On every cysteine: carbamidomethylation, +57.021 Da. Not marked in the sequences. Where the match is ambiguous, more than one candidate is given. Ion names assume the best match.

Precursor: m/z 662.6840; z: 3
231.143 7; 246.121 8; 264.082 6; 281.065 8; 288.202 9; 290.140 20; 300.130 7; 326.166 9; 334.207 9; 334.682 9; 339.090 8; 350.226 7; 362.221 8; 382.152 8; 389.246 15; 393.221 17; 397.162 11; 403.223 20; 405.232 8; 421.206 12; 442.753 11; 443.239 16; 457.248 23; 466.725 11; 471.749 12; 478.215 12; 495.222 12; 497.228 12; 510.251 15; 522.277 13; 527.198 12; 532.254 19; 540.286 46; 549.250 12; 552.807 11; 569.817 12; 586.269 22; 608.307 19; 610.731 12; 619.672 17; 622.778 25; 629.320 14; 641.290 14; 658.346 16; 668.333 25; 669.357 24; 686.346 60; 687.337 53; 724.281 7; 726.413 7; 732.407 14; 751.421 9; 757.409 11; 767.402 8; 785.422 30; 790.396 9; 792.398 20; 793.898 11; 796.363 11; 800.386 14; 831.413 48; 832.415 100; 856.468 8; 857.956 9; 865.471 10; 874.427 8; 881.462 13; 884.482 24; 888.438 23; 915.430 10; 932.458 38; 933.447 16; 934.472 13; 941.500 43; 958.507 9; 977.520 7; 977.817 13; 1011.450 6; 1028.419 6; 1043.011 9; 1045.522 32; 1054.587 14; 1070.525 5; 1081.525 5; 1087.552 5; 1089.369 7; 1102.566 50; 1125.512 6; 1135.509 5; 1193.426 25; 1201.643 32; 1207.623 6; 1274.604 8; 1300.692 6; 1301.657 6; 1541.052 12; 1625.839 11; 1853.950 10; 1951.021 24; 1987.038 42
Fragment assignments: 403.22 -> y3 +IDR, 540.29 -> y4 +H, 334.68 -> y5++ +Q, 831.41 -> y6 +Y, 932.46 -> y7 +T, 466.73 -> y7++, 1045.52 -> y8 +I, 1102.57 -> y9 +G, 1201.64 -> y10 +V, 1300.69 -> y11 +V, 686.35 -> b5, 785.42 -> b6 +V, 884.48 -> b7 +V, 442.75 -> b7++, 941.50 -> b8 +G, 1054.59 -> b9 +I, 792.40 -> b13++, 522.28 -> y4-H2O, 326.17 -> y5-NH3++, 915.43 -> y7-NH3, 790.40 -> y13-H2O++, 532.25 -> b4-NH3, 668.33 -> b5-H2O, 767.40 -> b6-H2O, 569.82 -> b10-NH3++, 1301.66 -> b11-NH3, 658.35 -> a5, 510.25 -> int ICHV
Top candidate: KFICHVVGITYQHIDR - very high
Modifications: only the fixed ones; Calculated mass: 1985.0305 Da; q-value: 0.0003

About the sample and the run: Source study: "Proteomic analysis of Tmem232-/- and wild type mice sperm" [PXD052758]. Taxonomy: Mus musculus. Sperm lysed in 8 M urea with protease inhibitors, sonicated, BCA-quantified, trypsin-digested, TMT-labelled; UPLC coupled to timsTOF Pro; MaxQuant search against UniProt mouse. Recorded for this sample: material: sperm from caudal epididymis; time: 8 weeks old; multiplexed genotypes: Tmem232 knockout and wild type. The digest was prepared with trypsin. Instrument of acquisition: timsTOF Pro. Processing: isotope clusters collapsed and converted to charge 1; other peaks left as measured.